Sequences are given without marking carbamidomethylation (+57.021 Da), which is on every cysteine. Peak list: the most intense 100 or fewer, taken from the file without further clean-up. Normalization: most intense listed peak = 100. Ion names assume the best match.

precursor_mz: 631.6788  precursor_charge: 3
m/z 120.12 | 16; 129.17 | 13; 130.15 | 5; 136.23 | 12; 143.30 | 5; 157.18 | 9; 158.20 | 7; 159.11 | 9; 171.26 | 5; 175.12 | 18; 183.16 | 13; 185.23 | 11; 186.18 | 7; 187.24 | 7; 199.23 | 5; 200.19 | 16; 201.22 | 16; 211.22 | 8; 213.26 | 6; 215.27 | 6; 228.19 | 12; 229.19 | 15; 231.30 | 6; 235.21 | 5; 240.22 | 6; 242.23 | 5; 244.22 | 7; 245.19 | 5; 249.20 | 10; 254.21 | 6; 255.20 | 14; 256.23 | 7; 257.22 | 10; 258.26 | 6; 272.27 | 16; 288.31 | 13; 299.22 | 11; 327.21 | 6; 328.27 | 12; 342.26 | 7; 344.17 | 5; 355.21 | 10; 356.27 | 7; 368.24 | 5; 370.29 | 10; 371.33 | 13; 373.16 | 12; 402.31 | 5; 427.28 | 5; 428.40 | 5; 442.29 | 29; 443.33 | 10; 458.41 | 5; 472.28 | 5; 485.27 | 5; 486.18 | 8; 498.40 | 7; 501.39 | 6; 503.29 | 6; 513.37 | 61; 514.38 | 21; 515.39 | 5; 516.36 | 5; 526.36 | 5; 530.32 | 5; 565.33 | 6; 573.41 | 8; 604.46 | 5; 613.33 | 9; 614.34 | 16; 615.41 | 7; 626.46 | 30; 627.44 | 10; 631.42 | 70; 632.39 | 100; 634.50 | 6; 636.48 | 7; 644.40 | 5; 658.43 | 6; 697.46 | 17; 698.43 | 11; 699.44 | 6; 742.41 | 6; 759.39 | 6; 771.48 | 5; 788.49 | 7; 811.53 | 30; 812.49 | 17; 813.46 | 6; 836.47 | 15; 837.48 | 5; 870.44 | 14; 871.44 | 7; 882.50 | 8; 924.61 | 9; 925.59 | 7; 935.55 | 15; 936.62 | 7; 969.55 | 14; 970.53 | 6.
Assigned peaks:
ion	m/z
y1	175.12
y2	272.27
y3	371.33
y4	442.29
y5	513.37
y6	626.46
y7	697.46
y8	811.53
y9	924.61
b2	200.19
b3	257.22
b4	370.29
b5	498.40
b6	613.33
b7	742.41
b8	870.44
b9	969.55
b9++	485.27
b12++	634.50
y1-H2O	157.18
y2-H2O	254.21
y2-NH3	255.20
b2-NH3	183.16
a3	229.19
y4 isotope	443.33
y5 isotope	514.38
y6 isotope	627.44
y8 isotope	812.49
b8 isotope	871.44
y9 isotope	925.59
b9 isotope	970.53
Candidates, best first:
- AQGIQDEQVLNALAAVPR - high, 99%
Modified residues: none | Monoisotopic mass: 1892.0116 Da | Mass error: +1.6 ppm | Bond coverage: 16 of 17 | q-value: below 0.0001 | Protein match: Protein-L-isoaspartate O-methyltransferase (pcm, P0A7A6) | Position in protein: 15-32 | Observed mass: 1892.015 Da

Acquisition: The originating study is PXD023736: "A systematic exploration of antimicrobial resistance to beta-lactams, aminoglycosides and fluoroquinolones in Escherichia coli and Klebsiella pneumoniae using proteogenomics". Taxonomy: Escherichia coli. The sample: material: cell pellet; medium: Mueller-Hinton II broth; time: overnight culture. The peptides come from proteins digested with trypsin. Peptides were fragmented with HCD and the spectra were recorded on Orbitrap Fusion Lumos. Fragment masses are of low resolution, good to about 0.5 m/z.